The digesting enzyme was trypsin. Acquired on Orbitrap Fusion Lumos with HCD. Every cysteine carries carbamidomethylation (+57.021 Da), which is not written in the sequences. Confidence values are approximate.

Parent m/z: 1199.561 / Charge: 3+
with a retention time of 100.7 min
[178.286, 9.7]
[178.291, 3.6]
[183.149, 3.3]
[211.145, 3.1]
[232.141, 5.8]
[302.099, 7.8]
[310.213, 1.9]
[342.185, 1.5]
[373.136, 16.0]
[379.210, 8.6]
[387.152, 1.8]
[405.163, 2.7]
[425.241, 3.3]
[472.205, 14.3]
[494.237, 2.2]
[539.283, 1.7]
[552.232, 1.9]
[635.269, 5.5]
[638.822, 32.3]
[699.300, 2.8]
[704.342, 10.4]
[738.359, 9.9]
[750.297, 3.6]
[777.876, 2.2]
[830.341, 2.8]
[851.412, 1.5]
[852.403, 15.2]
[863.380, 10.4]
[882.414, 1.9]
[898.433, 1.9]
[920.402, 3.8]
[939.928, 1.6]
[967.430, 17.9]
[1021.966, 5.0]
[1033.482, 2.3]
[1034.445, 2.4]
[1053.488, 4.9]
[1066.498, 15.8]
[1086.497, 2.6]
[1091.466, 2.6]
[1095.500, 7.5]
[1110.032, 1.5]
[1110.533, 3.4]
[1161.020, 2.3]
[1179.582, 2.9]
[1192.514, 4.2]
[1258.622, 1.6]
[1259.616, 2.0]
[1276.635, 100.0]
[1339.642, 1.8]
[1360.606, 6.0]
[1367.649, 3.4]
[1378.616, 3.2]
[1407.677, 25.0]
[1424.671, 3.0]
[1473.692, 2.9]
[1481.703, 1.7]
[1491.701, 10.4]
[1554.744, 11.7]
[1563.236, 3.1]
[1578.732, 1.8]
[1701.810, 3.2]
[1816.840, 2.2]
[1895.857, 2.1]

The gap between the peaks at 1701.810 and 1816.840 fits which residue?
The residue mass of aspartate (D) is 115.027, which matches the gap of 115.030.

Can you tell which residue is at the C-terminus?
Arginine, i.e. R.

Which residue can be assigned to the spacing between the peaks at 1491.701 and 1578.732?
The difference is 87.031, which corresponds to serine (S), residue mass 87.032.

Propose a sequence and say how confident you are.
1. DDAAVYDLGNGTSVISTTDFFMPIVDNPFDFGR	high

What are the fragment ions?
1276.635 = y11, 638.822 = y11^2, 1407.677 = y12, 967.430 = y8, 373.136 = b4, 1066.498 = y9, 852.403 = y7, 472.205 = b5, 1554.744 = y13, 704.342 = y12^2, 1491.701 = b15, 863.380 = b8, 738.359 = y6, 379.210 = y3, 302.099 = b3, 1360.606 = b14-18, 232.141 = y2, 635.269 = b6, 1053.488 = y18^2, 1192.514 = b12, 920.402 = b9, 750.297 = b7, 1110.533 = y19^2 13C, 1367.649 = y25^2, 183.149 = int. PI-28, 425.241 = int. PIVD, 1378.616 = b14, 1701.810 = y14, 211.145 = int. PI, 1563.236 = y28^2, 1473.692 = b15-18, 1179.582 = y10, 405.163 = int. STTD, 1091.466 = b11, 1034.445 = b10, 1816.840 = y15, 777.876 = y13^2, 494.237 = y4, 1895.857 = b19, 1259.616 = y11-17, 310.213 = int. PIV, 1578.732 = b16, 539.283 = int. PIVDN, 1481.703 = y27^2, 1258.622 = y11-18, 342.185 = int. MPI, 851.412 = y14^2, 1110.032 = y19^2